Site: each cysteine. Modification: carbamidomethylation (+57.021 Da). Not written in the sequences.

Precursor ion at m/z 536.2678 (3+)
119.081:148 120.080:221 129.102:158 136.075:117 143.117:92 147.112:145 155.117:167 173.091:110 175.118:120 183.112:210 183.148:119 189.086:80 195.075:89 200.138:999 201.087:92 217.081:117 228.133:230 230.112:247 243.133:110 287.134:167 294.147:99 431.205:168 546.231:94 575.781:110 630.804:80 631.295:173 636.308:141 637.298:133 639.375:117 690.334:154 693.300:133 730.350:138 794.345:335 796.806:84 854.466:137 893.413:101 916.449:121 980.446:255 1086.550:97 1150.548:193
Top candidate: NLTQGLSVTFDHM[+15.9949]K, probability 99%
Modifications: oxidation on M13
Chemical formula: C69H111N19O23S
Monoisotopic mass: 1605.7821 Da
Error: -0.3 ppm
Matched intensity: 67%
Bond coverage: 10 of 13
Precursor neutral mass: 1605.782 Da
Explained peaks:
120.080 → imm. F
129.102 → y1-H2O
147.112 → y1
200.138 → a2
228.133 → b2
230.112 → internal TQ
287.134 → internal TQG
294.147 → y2
431.205 → y3
546.231 → y4
575.781 → y10^2
630.804 → y11-H2O^2
631.295 → y11-NH3^2
690.334 → y12^2
693.300 → y5
730.350 → y6-CH4SO
794.345 → y6
893.413 → y7
916.449 → y8-CH4SO
980.446 → y8
1086.550 → y10-CH4SO
1150.548 → y10

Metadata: Recorded for this sample: organism: Synechococcus; treatment: cyanophage infection. The proteins were cleaved with trypsin. Instrument = Q Exactive; fragmentation = HCD.